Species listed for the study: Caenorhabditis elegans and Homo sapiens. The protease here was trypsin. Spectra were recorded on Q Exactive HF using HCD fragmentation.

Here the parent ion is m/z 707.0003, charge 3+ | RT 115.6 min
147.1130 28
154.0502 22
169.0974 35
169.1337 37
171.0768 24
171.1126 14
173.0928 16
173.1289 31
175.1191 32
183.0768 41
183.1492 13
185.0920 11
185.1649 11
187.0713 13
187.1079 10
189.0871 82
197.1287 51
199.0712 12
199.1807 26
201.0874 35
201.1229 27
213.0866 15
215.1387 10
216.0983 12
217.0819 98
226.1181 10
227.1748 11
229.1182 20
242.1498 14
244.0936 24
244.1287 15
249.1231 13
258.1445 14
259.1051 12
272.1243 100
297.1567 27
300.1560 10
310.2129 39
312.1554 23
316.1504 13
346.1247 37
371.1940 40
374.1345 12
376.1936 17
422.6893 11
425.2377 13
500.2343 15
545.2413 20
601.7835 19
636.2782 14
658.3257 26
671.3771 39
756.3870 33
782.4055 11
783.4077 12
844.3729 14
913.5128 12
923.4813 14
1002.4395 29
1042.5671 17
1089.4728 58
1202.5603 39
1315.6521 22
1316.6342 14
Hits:
1. SEEFDPVLLSGTHAMEGSGR (99%)
Formula: C89H139N25O33S; Calculated mass: 2117.9688 Da; Explained intensity: 41%; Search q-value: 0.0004; Taxon: Caenorhabditis elegans
Matched peaks:
217.0819 → b2
189.0871 → a2
1089.4728 → y11
1202.5603 → y12
310.2129 → internal PVL
346.1247 → b3
756.3870 → y15^2+
175.1191 → y1
1002.4395 → y10
658.3257 → y13^2+
312.1554 → internal DPV
1315.6521 → y13
545.2413 → y11^2+
601.7835 → y12^2+
376.1936 → y4
258.1445 → internal LSG
636.2782 → y6
844.3729 → y8
425.2377 → internal DPVL
199.0712 → b2-H2O
422.6893 → y8^2+